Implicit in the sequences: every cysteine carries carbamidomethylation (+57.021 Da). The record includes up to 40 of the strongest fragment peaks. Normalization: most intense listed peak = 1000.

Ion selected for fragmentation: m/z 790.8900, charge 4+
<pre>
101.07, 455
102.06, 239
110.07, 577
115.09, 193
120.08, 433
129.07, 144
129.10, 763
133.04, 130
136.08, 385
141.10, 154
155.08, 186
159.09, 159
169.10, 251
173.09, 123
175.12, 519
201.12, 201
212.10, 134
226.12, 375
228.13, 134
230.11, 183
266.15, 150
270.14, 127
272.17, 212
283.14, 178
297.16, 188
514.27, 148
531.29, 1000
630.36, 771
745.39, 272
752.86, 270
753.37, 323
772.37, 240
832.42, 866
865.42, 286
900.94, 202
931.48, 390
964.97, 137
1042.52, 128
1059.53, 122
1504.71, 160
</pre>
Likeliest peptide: FTHSEKFTFHLEPQAQATQVSDVPATSR picked at isotope +1 [55%]; alternatively FTHSEKFTFHLEPQAQATQ(+0.98)VSDVPATSR [20%]; alternatively FTHSEKFTFHLEPQAQ(+0.98)ATQVSDVPATSR [15%]
Labelled peaks under the best match: 101.07 = immonium Q; 102.06 = immonium E; 110.07 = immonium H; 120.08 = immonium F; 141.10 = internal PA-28; 155.08 = internal AT-18; 169.10 = internal PA; 173.09 = internal AT; 175.12 = y1; 212.10 = internal TQ-18; 226.12 = internal PQ; 228.13 = internal QV; 230.11 = internal TQ; 266.15 = y5^2+; 270.14 = internal PAT; 297.16 = internal PQA; 514.27 = y5-17; 531.29 = y5; 630.36 = y6; 745.39 = y7; 752.86 = b12^2+; 753.37 = b12^2+ iso1; 832.42 = y8; 865.42 = b14^2+; 900.94 = b15^2+; 931.48 = y9; 964.97 = b16^2+; 1042.52 = y10-17; 1504.71 = b12

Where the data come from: Sample: Homo sapiens. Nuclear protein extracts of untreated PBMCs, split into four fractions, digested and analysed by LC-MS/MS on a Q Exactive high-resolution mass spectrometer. The sample: material: peripheral blood mononuclear cells; treatment: untreated control; extract: nuclear proteins; method: Q Exactive LC-MS/MS. Enzyme: trypsin. Fragmented by HCD.